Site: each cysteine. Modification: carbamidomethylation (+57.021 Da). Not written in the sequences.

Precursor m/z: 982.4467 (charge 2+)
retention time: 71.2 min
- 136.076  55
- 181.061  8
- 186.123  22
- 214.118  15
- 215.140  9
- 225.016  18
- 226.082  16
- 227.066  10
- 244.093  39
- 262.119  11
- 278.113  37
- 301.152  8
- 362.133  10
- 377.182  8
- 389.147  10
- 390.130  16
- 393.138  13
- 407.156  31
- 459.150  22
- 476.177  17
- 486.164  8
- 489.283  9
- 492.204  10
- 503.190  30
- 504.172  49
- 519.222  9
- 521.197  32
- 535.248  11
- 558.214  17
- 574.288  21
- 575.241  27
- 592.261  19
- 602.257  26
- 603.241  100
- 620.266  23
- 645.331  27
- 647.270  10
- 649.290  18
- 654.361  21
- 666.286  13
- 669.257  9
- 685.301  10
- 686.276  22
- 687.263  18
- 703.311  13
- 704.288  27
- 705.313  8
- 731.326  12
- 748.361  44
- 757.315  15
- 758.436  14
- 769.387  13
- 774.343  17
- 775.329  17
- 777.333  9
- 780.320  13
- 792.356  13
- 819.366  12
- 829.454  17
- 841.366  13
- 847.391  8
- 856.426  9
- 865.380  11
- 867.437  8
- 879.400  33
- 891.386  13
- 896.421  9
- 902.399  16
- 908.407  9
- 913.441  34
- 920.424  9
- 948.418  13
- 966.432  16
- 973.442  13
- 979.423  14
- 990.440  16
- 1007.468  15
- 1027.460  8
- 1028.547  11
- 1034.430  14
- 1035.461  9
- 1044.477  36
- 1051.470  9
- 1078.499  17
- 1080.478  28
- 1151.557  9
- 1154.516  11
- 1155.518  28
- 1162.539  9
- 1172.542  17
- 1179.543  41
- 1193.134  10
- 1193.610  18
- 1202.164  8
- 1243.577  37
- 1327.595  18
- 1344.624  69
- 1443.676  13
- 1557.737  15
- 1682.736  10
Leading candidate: QDYNVTAQMGSDKFNVF
ID confidence: 0.99
Could also be: none
PTMs: none; Chemical formula: C86H126N22O29S; Calculated monoisotopic mass: 1962.8782 Da; Share of listed intensity explained: 57%; Backbone bonds with an ion: 11 of 16; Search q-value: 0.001; Observed mass: 1962.879 Da; Cleavage: one end was not made by the enzyme; Order not shown by the fragments: Q1-D2, K13-F17
Peaks accounted for: [(654.361, "y5"), (769.387, "y6"), (856.426, "y7"), (913.441, "y8"), (1044.477, "y9"), (1172.542, "y10"), (1243.577, "y11"), (1344.624, "y12"), (1443.676, "y13"), (1557.737, "y14"), (244.093, "b2"), (407.156, "b3"), (521.197, "b4"), (620.266, "b5"), (792.356, "b7"), (920.424, "b8"), (896.421, "y8-NH3"), (1027.460, "y9-NH3"), (1154.516, "y10-H2O"), (1155.518, "y10-NH3"), (1327.595, "y12-NH3"), (226.082, "b2-H2O"), (227.066, "b2-NH3"), (389.147, "b3-H2O"), (390.130, "b3-NH3"), (503.190, "b4-H2O"), (504.172, "b4-NH3"), (602.257, "b5-H2O"), (603.241, "b5-NH3"), (703.311, "b6-H2O"), (704.288, "b6-NH3"), (774.343, "b7-H2O"), (775.329, "b7-NH3"), (902.399, "b8-H2O"), (1034.430, "b9-NH3"), (841.366, "b15-H2O++"), (891.386, "b16-NH3++"), (973.442, "parent-H2O++"), (186.123, "internal NV-CO"), (214.118, "internal NV"), (262.119, "internal FN"), (278.113, "internal YN"), (301.152, "internal TAQ"), (377.182, "internal YNV"), (393.138, "internal DYN"), (489.283, "internal KFNV"), (136.076, "Imm-Y")]

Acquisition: Species sampled: Segatella baroniae B14. Sample conditions: strain: B14; material: cells; medium: M2-B. The proteins underwent trypsin digestion. Instrument: Q Exactive HF, HCD.